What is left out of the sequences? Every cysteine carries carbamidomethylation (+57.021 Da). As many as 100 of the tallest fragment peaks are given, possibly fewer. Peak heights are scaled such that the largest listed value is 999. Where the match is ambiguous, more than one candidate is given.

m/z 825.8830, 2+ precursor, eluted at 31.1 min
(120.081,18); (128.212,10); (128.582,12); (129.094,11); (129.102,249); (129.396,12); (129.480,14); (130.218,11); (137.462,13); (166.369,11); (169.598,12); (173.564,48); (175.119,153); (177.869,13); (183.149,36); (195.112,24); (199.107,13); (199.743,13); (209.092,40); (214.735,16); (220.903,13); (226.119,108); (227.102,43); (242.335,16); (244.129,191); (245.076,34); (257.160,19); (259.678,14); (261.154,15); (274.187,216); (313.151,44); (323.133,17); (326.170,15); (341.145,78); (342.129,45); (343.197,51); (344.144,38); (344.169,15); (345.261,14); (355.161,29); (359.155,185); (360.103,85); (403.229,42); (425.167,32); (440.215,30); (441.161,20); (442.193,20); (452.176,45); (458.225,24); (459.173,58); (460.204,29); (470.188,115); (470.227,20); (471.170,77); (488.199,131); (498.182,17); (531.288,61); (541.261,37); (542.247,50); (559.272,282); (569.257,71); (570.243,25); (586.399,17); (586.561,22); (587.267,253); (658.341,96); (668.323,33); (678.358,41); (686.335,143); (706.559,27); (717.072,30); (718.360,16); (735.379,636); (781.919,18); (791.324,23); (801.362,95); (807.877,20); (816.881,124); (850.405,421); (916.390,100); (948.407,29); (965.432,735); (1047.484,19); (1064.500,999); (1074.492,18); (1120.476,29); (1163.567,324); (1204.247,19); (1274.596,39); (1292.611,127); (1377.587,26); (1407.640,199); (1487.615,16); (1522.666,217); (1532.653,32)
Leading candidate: KDDEVVDDGFQEVR [secure, 99%]
Calculated monoisotopic mass: 1649.7533 Da
Error: -1.1 ppm
Intensity explained: 83%
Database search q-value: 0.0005
Peak identities: y1 175.12, y2 274.19, y3 403.23, y4 531.29, y5 678.36, y6 735.38, y7 850.41, y8 965.43, y9 1064.50, y10 1163.57, y11 1292.61, y12 1407.64, y13 1522.67, b2 244.13, b3 359.16, b4 488.20, b5 587.27, b6 686.34, b7 801.36, b8 916.39, b10 1120.48, b12 1377.59, y2-NH3 257.16, y8-NH3 948.41, y11-H2O 1274.60, b2-H2O 226.12, b2-NH3 227.10, b3-H2O 341.15, b3-NH3 342.13, b4-H2O 470.19, b4-NH3 471.17, b5-H2O 569.26, b5-NH3 570.24, b6-H2O 668.32, a4 460.20, a5 559.27, a6 658.34, precursor-H2O^2+ 816.88, DE internal 245.08, DEV internal 344.14, DDE internal 360.10, DDEV internal 459.17, imm(F) 120.08

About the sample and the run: The protein sample was treated with trypsin for digestion. Source instrument: Orbitrap Fusion.